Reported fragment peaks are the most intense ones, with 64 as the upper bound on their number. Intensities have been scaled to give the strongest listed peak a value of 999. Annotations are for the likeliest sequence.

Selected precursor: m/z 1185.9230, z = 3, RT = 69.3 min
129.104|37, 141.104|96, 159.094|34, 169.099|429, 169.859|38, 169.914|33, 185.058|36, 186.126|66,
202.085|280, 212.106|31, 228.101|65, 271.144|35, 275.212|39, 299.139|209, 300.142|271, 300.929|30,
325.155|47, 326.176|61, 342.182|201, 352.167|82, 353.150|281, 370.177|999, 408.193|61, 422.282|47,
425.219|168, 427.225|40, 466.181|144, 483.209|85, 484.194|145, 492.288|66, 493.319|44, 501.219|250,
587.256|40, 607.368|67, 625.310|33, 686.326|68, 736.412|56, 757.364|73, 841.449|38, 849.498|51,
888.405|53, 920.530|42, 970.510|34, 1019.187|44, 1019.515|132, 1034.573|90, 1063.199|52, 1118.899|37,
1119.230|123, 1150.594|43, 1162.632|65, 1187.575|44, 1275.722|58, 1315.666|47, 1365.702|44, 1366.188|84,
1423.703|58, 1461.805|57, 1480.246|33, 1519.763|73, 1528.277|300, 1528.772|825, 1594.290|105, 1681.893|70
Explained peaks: 129.104 is y1-H2O; 141.104 is int PA-CO; 159.094 is imm. W; 169.099 is int PA; 185.058 is b2-NH3; 202.085 is b2; 212.106 is int NP; 271.144 is a3; 275.212 is y2; 299.139 is b3; 300.142 is int PAM; 326.176 is int PLD; 342.182 is a4; 352.167 is b4-H2O; 353.150 is b4-NH3; 370.177 is b4; 422.282 is y3; 427.225 is int PLDT; 483.209 is b5-H2O; 484.194 is b5-NH3; 493.319 is y4; 501.219 is b5; 587.256 is int PLDTC(cam); 607.368 is y5; 625.310 is int PAMPLD; 686.326 is int PLDTC(cam)V; 736.412 is y6; 841.449 is y14++; 849.498 is y7; 920.530 is y8; 1034.573 is y9; 1118.899 is y30+++; 1119.230 is y30+++ isotope; 1162.632 is y10; 1275.722 is y11; 1365.702 is y24++; 1461.805 is y12; 1519.763 is y27-NH3++; 1528.277 is y27++; 1528.772 is y27++ isotope; 1681.893 is y14
Ranking: {"SNPAMPLDTC(cam)VAMTQGSIGYWLQNALENAFKK": "very high"}
PTMs: carbamidomethylation on C10
Formula: C156H243N41O48S3
Error: +13.4 ppm
Share of listed intensity explained: 79%
Backbone bonds with an ion: 17 of 31
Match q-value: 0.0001
Source protein: Carbamate kinase (arcC, A0AAW9JQ06)
Position in protein: 70-101
Organism: Carnobacterium maltaromaticum
Neutral mass: 3554.747 Da

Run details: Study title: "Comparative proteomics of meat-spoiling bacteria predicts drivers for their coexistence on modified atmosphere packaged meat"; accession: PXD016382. Recorded for this sample: material: bacterial cells; medium: meat simulation medium; time: exponential growth phase. Proteolysis: trypsin. Tandem mass spectra were obtained on Q Exactive HF-X by means of HCD fragmentation.